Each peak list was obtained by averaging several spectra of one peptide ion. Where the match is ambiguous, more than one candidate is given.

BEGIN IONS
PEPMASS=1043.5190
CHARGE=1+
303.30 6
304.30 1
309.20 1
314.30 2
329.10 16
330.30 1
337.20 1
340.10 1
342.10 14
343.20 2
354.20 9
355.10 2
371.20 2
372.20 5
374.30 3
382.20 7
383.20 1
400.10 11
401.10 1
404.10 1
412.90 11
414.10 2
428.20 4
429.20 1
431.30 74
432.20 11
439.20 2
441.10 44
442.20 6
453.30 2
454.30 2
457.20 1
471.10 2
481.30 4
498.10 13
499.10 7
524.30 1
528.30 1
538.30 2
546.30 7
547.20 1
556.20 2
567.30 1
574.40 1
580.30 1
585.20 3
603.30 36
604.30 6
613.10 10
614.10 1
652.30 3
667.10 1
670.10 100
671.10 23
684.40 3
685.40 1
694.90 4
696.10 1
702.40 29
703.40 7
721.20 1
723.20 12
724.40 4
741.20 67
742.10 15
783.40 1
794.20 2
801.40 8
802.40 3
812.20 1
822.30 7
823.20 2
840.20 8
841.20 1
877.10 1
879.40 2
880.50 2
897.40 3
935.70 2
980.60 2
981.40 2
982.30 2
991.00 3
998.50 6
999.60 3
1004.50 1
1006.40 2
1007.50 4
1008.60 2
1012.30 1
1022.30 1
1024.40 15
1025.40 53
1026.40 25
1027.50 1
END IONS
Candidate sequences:
#1 C(pyrocam)VVVGDGAVGK (prob. 0.99)
Modifications: cyclised carbamidomethylation on C1
Calculated mass: 1042.5117 Da
Explained intensity: 68%
Cleavages seen: 7 of 10
What each peak is: y5 431.30, y7 603.30, y8 702.40, y9 801.40, b3 342.10, b4 441.10, b5 498.10, b6 613.10, b7 670.10, b8 741.20, b8-H2O 723.20, parent-H2O 1025.40, y5+i 432.20, b4+i 442.20, y7+i 604.30, b6+i 614.10, b7+i 671.10, y8+i 703.40, b8+i 742.10, y9+i 802.40

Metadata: The sample was taken from Rattus norvegicus. Tandem mass spectra were obtained by CID. Fragment masses are of low resolution, good to about 0.5 m/z.